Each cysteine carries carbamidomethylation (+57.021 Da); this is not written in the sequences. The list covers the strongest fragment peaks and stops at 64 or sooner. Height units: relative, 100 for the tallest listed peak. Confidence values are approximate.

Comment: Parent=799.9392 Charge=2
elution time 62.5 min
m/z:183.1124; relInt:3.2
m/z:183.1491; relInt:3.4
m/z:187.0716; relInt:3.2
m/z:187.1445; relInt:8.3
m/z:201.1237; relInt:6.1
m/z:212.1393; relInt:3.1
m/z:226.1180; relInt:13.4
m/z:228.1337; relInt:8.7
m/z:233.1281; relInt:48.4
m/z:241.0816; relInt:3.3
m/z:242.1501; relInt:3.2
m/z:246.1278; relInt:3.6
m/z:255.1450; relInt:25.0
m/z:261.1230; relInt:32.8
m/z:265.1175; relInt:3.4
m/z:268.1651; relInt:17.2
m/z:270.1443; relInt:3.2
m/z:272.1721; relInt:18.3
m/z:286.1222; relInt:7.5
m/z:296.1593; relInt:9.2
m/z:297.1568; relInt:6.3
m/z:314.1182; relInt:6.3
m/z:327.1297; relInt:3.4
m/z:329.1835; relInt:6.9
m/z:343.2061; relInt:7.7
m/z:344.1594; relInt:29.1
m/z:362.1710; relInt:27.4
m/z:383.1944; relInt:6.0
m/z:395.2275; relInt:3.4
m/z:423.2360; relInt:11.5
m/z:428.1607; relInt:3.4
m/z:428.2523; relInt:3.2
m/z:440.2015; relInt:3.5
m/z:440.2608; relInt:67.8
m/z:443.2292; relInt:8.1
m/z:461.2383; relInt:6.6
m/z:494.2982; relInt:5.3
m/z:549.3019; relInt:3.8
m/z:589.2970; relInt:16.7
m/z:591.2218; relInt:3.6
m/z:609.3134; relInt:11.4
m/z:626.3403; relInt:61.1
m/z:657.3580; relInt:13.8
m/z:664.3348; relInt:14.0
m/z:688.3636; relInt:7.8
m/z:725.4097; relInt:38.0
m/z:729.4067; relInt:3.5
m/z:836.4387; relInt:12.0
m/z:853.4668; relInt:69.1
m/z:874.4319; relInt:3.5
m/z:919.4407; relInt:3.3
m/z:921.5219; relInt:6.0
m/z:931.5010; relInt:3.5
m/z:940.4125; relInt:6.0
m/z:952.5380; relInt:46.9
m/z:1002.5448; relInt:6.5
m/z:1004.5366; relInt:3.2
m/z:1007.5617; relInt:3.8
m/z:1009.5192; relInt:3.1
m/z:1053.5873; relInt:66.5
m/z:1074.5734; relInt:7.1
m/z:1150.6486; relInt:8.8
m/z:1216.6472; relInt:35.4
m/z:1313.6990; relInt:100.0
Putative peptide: ATLPYTVQVWPAPR (firm, 99%)
Elemental formula: C76H115N19O19
Calculated monoisotopic mass: 1597.8617 Da
Mass error: +1.4 ppm
Backbone bonds with an ion: 10 of 13
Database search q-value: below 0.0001
Protein: Uncharacterized protein (LMXM_34_2490, E9B6C8)
Organism: Leishmania mexicana
Assignments:
m/z:183.1124; relInt:3.2; assignment:internal-TV-H2O
m/z:183.1491; relInt:3.4; assignment:none
m/z:187.0716; relInt:3.2; assignment:none
m/z:187.1445; relInt:8.3; assignment:none
m/z:201.1237; relInt:6.1; assignment:internal-TV
m/z:212.1393; relInt:3.1; assignment:none
m/z:226.1180; relInt:13.4; assignment:none
m/z:228.1337; relInt:8.7; assignment:internal-VQ
m/z:233.1281; relInt:48.4; assignment:internal-PY-CO
m/z:241.0816; relInt:3.3; assignment:none
m/z:242.1501; relInt:3.2; assignment:none
m/z:246.1278; relInt:3.6; assignment:none
m/z:255.1450; relInt:25.0; assignment:y2-NH3
m/z:261.1230; relInt:32.8; assignment:internal-PY
m/z:265.1175; relInt:3.4; assignment:internal-YT
m/z:268.1651; relInt:17.2; assignment:b3-H2O
m/z:270.1443; relInt:3.2; assignment:none
m/z:272.1721; relInt:18.3; assignment:y2
m/z:286.1222; relInt:7.5; assignment:none
m/z:296.1593; relInt:9.2; assignment:none
m/z:297.1568; relInt:6.3; assignment:none
m/z:314.1182; relInt:6.3; assignment:none
m/z:327.1297; relInt:3.4; assignment:none
m/z:329.1835; relInt:6.9; assignment:internal-TVQ
m/z:343.2061; relInt:7.7; assignment:y3
m/z:344.1594; relInt:29.1; assignment:internal-PYT-H2O
m/z:362.1710; relInt:27.4; assignment:internal-PYT
m/z:383.1944; relInt:6.0; assignment:none
m/z:395.2275; relInt:3.4; assignment:none
m/z:423.2360; relInt:11.5; assignment:y4-NH3
m/z:428.1607; relInt:3.4; assignment:none
m/z:428.2523; relInt:3.2; assignment:internal-TVQV
m/z:440.2015; relInt:3.5; assignment:none
m/z:440.2608; relInt:67.8; assignment:y4
m/z:443.2292; relInt:8.1; assignment:none
m/z:461.2383; relInt:6.6; assignment:internal-PYTV
m/z:494.2982; relInt:5.3; assignment:none
m/z:549.3019; relInt:3.8; assignment:none
m/z:589.2970; relInt:16.7; assignment:internal-PYTVQ
m/z:591.2218; relInt:3.6; assignment:none
m/z:609.3134; relInt:11.4; assignment:y5-NH3
m/z:626.3403; relInt:61.1; assignment:y5
m/z:657.3580; relInt:13.8; assignment:y11(2+)
m/z:664.3348; relInt:14.0; assignment:none
m/z:688.3636; relInt:7.8; assignment:internal-PYTVQV
m/z:725.4097; relInt:38.0; assignment:y6
m/z:729.4067; relInt:3.5; assignment:none
m/z:836.4387; relInt:12.0; assignment:y7-NH3
m/z:853.4668; relInt:69.1; assignment:y7
m/z:874.4319; relInt:3.5; assignment:none
m/z:919.4407; relInt:3.3; assignment:none
m/z:921.5219; relInt:6.0; assignment:none
m/z:931.5010; relInt:3.5; assignment:none
m/z:940.4125; relInt:6.0; assignment:none
m/z:952.5380; relInt:46.9; assignment:y8
m/z:1002.5448; relInt:6.5; assignment:none
m/z:1004.5366; relInt:3.2; assignment:none
m/z:1007.5617; relInt:3.8; assignment:none
m/z:1009.5192; relInt:3.1; assignment:none
m/z:1053.5873; relInt:66.5; assignment:y9
m/z:1074.5734; relInt:7.1; assignment:none
m/z:1150.6486; relInt:8.8; assignment:none
m/z:1216.6472; relInt:35.4; assignment:y10
m/z:1313.6990; relInt:100.0; assignment:y11

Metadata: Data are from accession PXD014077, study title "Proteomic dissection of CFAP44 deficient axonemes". Taxonomy: Leishmania mexicana MHOM/GT/2001/U1103. The protease used was trypsin. Which instrument and fragmentation? Q Exactive and HCD.